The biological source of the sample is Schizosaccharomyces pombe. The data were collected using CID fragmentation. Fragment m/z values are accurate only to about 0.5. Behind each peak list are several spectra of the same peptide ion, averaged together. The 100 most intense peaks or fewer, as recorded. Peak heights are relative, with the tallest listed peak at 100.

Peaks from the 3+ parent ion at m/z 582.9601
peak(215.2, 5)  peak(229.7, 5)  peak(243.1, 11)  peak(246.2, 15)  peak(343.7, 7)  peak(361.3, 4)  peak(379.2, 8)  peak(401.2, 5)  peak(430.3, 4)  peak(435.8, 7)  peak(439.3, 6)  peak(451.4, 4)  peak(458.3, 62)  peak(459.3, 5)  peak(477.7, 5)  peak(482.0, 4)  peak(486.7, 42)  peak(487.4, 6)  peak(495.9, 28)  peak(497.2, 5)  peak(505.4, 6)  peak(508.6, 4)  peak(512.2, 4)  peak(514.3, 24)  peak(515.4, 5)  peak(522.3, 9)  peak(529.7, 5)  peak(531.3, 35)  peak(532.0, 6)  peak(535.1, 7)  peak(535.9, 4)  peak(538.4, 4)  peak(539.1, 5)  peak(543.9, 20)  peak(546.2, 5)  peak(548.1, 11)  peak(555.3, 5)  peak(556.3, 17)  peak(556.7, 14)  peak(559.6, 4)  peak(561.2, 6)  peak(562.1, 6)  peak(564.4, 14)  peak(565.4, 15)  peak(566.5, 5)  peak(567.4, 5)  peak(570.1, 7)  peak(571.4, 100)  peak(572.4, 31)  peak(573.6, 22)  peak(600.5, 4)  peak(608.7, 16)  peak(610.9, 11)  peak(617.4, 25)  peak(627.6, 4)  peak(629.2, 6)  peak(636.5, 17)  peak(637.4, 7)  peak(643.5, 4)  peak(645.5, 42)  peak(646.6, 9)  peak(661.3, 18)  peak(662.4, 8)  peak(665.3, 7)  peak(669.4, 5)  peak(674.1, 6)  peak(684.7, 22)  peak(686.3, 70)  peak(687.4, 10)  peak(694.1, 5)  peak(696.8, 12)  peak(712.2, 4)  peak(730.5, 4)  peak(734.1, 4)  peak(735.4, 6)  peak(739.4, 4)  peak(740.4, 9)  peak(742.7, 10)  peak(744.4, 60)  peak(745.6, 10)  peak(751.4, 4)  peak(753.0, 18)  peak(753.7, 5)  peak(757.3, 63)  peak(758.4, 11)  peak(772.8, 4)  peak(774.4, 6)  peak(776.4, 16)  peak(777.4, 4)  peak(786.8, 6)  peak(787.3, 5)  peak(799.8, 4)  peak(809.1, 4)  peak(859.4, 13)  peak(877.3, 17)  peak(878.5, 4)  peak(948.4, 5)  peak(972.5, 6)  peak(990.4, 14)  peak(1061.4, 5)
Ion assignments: 246.2 = y2, 361.3 = y3, 458.3 = y4, 686.3 = y6, 757.3 = y7, 435.8 = y8^2, 543.9 = y10^2, 617.4 = y11^2, 753.0 = y14^2, 243.1 = b2, 401.2 = b4, 514.3 = b5, 661.3 = b6, 776.4 = b7, 877.3 = b8, 990.4 = b9, 495.9 = b9^2, 1061.4 = b10, 531.3 = b10^2, 645.5 = b12^2, 740.4 = y7-NH3, 859.4 = b8-H2O, 522.3 = b10-H2O^2, 636.5 = b12-H2O^2, 215.2 = a2, 486.7 = y9^2 or b9-H2O^2, 459.3 = y4+i, 515.4 = b5+i, 662.4 = b6+i, 687.4 = y6+i, 777.4 = b7+i
Suggested sequence: IESAIFDTLANNPDAR [confident]
Mods: none; Calculated mass: 1745.8584 Da; Bonds covered: 11 of 15; Protein's organism: Schizosaccharomyces pombe